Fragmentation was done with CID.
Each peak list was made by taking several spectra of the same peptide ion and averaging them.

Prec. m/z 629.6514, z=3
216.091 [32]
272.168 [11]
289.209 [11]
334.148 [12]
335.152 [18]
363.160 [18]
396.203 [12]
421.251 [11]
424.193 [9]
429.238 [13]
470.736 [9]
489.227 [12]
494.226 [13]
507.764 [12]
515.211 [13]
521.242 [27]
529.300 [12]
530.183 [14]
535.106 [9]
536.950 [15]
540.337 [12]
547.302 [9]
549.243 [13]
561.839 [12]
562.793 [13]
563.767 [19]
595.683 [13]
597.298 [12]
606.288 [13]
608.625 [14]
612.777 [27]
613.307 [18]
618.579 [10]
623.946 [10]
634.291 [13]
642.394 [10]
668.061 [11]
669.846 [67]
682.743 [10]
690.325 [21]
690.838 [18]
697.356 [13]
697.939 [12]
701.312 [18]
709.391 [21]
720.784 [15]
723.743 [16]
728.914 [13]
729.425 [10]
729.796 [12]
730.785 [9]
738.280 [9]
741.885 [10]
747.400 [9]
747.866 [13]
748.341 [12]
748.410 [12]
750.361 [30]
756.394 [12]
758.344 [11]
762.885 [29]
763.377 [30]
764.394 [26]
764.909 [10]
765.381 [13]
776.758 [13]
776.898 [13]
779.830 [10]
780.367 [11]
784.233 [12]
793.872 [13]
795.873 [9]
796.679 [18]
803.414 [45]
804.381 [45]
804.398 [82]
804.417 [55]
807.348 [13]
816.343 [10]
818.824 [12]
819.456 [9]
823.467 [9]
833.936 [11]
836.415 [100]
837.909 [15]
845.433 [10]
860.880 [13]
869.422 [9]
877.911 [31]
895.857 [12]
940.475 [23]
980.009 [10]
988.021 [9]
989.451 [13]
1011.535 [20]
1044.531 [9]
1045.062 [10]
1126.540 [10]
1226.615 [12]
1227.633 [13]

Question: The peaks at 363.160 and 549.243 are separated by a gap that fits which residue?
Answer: The gap amounts to 186.083; the matching residue is tryptophan (W) at residue mass 186.079.

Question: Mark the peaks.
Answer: 803.414 y_7 | 940.475 y_8 +H | 470.736 y_8 2+ | 1011.535 y_9 +A | 1126.540 y_10 +D | 563.767 y_10 2+ | 613.307 y_11 2+ +V | 669.846 y_12 2+ +I | 762.885 y_13 2+ +W | 836.415 y_14 2+ +F | 216.091 b_2 +SQ | 363.160 b_3 +F | 549.243 b_4 +W | 521.242 a_4 | 421.251 int. HGLI | 763.377 y_13 2+ isotope

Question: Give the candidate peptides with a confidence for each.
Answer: SQFWIVDAHGLITEDR
Reliability: high
Next best: n/a

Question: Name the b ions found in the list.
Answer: b2, b3 and b4.

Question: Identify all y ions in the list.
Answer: y7, y8, y9, y10, y11, y12, y13 and y14.